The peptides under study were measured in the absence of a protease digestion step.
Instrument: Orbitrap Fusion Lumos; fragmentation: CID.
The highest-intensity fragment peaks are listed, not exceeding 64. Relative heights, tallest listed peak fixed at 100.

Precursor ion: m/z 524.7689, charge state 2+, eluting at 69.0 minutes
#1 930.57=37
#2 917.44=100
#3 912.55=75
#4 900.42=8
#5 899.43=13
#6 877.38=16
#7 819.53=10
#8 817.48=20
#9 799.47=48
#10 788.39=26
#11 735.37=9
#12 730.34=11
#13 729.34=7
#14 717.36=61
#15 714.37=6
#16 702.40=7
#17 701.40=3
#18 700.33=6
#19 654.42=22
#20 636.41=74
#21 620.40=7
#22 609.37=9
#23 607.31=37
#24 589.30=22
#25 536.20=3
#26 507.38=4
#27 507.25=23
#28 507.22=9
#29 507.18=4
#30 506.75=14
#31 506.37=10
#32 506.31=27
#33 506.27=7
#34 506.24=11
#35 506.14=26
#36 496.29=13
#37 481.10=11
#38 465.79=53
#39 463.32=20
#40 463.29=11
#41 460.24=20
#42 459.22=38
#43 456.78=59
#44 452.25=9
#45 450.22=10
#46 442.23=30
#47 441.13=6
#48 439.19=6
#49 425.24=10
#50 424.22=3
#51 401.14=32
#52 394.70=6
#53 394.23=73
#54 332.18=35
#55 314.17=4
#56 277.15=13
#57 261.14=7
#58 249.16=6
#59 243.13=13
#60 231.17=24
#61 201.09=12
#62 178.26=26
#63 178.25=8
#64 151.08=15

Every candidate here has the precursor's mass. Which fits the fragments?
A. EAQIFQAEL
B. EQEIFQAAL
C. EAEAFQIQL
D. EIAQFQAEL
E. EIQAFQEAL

D, i.e. EIAQFQAEL. Matches among the b and y ions: 10 for A, 1 for B, 2 for C, 12 for D and 8 for E.

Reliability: 99%
Fragment assignments: 243.13 = b2 | 261.14 = y2 | 314.17 = b3 | 332.18 = y3 | 424.22 = b4-H2O | 442.23 = b4 | 460.24 = y4 | 589.30 = b5 | 607.31 = y5 | 700.33 = b6-NH3 | 717.36 = b6 | 735.37 = y6 | 788.39 = b7 | 899.43 = b8-H2O | 900.42 = b8-NH3 | 917.44 = b8
Likely interfering peptide: EVAKIIYIV (2+), giving 231.17 = y2 | 394.23 = y3 | 620.40 = y5 | 654.42 = b6 | 817.48 = b7 | 819.53 = y7 | 930.57 = b8